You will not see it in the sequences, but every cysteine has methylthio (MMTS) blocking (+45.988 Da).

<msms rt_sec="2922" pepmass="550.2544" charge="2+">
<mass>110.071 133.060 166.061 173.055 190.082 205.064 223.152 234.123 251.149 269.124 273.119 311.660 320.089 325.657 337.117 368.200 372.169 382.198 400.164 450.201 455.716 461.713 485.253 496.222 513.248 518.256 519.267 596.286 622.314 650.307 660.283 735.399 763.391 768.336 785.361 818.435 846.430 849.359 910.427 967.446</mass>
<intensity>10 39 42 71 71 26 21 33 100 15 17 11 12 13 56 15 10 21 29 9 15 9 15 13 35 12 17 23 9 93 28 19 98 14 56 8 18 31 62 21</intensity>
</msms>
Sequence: IHPGNMLM(ox)GN [confident]
Molecular formula: C45H74N14O14S2
Calculated mass: 1098.4950 Da
Peptide ends: one end was not made by the enzyme
Stretches of unproven order: I1-H2, P3-N5
Ions assigned: 110.071 = imm(H), 133.060 = y1+, 173.055 = y2-NH3+, 190.082 = y2+, 205.064 = M(ox)G internal, 223.152 = a2+, 251.149 = b2+, 269.124 = PGN internal, 273.119 = y3-CH4SO+, 320.089 = y3-NH3+, 325.657 = b6++, 337.117 = y3+, 382.198 = b7++, 400.164 = PGNM internal, 450.201 = y4+, 455.716 = b8++, 513.248 = PGNML internal, 518.256 = precursor-CH4SO++, 519.267 = b5+, 622.314 = a6+, 650.307 = b6+, 660.283 = PGNMLM(ox) internal, 735.399 = a7+, 763.391 = b7+, 785.361 = y8-CH4SO+, 846.430 = b8-CH4SO+, 849.359 = y8+, 910.427 = b8+, 967.446 = b9+

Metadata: Protease used: trypsin. Source instrument: LTQ Orbitrap Elite.